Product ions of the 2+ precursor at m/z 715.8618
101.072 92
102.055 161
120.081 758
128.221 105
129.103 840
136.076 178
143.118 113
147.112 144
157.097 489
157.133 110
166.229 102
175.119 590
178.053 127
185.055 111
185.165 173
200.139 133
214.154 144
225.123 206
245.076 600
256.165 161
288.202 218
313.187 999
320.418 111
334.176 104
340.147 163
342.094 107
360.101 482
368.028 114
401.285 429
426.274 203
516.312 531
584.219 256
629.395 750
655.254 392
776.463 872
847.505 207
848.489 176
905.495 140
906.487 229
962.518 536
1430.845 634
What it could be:
1. [Gln->pyro-Glu]-QLDEDAFLDLIR (prob. 99%)
Modifications: cyclisation to pyroglutamate on the N-terminus; Elemental formula: C64H99N15O22; Mass error: +0.1 ppm; Cleavages seen: 10 of 11; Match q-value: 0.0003; Neutral mass: 1429.709 Da
Peak identities:
101.072: imm Q
102.055: imm E
120.081: imm F
175.119: y1
225.123: b2
245.076: DE internal
288.202: y2
340.147: b3
342.094: DED-H2O internal
360.101: DED internal
401.285: y3
516.312: y4
584.219: b5
629.395: y5
655.254: b6
776.463: y6
847.505: y7
962.518: y8

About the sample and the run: In terms of species, the sample is from Nematostella vectensis. The protein sample was treated with trypsin for digestion. Spectra were acquired on Q Exactive. Where isotope peaks gave a fragment's charge, it was converted to its singly charged m/z.